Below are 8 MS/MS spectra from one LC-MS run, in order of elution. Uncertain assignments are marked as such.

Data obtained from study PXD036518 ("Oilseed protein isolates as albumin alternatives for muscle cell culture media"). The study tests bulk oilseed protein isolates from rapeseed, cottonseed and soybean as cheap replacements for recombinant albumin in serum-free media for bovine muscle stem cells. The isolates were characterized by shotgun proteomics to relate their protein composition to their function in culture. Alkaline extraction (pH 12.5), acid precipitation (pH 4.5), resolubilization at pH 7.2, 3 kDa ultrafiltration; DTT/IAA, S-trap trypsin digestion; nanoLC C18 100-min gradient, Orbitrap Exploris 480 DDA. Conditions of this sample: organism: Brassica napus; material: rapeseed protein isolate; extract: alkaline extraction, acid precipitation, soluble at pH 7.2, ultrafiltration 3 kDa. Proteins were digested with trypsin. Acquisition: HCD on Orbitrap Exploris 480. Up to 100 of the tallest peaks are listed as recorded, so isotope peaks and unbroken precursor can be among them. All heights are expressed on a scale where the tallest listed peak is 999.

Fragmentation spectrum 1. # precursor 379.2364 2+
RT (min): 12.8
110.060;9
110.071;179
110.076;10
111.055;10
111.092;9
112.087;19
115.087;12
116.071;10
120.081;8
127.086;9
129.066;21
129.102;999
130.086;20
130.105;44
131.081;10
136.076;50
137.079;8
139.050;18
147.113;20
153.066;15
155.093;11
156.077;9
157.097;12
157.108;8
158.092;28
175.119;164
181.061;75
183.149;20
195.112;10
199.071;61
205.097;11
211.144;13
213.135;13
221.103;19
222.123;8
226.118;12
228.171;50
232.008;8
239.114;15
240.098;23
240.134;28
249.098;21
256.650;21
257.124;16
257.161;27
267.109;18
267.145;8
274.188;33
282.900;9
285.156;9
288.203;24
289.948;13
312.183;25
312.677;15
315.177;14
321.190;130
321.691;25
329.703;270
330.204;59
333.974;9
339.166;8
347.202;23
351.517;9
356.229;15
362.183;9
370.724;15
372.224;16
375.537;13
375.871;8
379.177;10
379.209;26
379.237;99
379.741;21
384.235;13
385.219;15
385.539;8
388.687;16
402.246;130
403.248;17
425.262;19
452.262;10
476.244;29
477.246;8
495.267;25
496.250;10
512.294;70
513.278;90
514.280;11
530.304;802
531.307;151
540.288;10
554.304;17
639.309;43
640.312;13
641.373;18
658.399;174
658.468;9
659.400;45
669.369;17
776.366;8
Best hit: no peptide assigned
A peptide near this m/z would explain some peaks: TKEHYETAR, 3+, precursor 378.85. Ions: 175.119 (y(1)) | 347.202 (y(3)) | 476.244 (y(4)) | 496.250 (b(4)) | 639.309 (y(5)) | 776.366 (y(6))

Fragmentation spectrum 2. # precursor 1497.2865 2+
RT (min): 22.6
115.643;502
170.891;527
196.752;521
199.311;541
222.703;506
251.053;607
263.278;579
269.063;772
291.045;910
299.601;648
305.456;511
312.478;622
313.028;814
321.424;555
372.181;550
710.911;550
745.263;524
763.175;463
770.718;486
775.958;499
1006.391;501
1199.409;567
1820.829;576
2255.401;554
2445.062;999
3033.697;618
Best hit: no reliable match

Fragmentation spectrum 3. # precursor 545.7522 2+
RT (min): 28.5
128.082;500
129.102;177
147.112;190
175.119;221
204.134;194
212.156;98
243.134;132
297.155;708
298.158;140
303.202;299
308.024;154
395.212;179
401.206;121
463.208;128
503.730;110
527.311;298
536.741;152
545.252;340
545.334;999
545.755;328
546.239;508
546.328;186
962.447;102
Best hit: no confident match

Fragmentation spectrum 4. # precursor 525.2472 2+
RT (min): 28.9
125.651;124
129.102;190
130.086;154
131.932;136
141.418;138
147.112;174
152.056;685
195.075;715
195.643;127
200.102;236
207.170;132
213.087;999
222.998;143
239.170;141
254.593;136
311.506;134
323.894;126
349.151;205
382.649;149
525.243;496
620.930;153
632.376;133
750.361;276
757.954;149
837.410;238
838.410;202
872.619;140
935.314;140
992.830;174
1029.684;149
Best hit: no reliable match

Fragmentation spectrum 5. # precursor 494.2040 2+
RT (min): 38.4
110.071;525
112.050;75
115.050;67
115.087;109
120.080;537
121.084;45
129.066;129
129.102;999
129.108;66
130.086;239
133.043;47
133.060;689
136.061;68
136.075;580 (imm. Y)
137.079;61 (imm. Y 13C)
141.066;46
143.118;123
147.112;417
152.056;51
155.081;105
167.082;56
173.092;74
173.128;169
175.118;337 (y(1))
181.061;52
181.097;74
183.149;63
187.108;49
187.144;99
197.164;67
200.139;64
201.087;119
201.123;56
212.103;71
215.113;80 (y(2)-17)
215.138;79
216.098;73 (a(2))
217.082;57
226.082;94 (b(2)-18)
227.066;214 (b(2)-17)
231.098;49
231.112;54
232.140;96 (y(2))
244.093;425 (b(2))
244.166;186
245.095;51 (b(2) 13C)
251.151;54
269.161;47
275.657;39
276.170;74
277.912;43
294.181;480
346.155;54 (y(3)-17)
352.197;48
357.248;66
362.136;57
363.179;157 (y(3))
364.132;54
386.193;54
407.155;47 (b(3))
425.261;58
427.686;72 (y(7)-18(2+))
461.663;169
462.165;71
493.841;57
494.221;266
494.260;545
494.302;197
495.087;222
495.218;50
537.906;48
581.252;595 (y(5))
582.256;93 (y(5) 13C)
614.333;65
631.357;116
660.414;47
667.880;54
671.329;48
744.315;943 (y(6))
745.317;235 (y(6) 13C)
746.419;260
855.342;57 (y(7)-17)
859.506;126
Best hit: DQYSMMGR (leaning)

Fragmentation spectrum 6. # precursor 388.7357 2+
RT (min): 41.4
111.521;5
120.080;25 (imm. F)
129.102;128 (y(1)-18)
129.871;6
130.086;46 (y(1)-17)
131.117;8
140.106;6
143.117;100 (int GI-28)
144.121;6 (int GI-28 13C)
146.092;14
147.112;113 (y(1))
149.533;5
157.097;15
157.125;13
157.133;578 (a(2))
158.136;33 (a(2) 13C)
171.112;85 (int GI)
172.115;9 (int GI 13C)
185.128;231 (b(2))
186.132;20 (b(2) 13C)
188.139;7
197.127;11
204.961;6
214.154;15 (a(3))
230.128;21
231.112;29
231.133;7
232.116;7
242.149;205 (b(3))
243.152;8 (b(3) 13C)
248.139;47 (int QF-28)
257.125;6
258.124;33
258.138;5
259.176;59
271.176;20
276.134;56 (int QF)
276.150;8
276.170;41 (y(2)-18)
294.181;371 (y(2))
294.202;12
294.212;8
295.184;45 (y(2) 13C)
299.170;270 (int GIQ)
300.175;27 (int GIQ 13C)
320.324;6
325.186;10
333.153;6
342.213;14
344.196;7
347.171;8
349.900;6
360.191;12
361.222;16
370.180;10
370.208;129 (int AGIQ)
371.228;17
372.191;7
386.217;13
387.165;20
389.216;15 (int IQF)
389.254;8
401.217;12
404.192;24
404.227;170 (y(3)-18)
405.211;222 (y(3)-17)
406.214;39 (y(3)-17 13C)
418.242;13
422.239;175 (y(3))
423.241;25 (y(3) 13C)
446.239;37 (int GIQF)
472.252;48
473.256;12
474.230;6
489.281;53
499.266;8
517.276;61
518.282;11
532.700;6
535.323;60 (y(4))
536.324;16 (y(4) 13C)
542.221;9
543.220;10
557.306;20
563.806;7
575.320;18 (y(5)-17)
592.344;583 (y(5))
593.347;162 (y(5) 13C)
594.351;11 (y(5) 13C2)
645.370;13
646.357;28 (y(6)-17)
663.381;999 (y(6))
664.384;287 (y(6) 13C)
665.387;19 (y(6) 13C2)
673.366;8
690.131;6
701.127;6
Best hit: IAGIQFK (confident)

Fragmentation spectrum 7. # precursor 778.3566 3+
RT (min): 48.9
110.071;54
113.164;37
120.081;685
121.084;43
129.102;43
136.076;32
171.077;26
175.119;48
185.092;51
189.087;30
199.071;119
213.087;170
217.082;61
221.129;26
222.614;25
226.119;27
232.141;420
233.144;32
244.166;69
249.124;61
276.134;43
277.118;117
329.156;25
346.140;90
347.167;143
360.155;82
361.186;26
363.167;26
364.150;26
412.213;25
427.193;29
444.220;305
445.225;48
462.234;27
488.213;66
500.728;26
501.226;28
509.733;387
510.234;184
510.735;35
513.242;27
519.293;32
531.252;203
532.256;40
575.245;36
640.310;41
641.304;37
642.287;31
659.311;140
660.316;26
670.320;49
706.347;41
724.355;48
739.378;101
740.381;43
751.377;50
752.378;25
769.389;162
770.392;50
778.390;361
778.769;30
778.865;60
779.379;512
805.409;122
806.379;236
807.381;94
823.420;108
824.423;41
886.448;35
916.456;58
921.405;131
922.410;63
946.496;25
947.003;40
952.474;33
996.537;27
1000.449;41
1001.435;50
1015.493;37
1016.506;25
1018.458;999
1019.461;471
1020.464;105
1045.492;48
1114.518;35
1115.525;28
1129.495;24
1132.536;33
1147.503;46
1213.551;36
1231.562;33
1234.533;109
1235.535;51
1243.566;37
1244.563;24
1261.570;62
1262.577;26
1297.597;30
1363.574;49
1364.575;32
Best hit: no peptide assigned

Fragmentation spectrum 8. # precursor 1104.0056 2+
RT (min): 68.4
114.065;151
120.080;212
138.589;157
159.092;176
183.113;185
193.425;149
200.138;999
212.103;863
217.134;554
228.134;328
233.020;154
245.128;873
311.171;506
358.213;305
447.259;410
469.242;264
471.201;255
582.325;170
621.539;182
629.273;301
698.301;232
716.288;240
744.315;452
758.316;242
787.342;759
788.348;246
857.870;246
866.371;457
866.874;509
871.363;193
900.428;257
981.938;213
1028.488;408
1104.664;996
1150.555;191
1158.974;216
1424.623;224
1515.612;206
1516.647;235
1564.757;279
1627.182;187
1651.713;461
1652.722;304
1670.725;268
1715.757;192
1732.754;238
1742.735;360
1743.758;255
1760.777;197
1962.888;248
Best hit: no confident match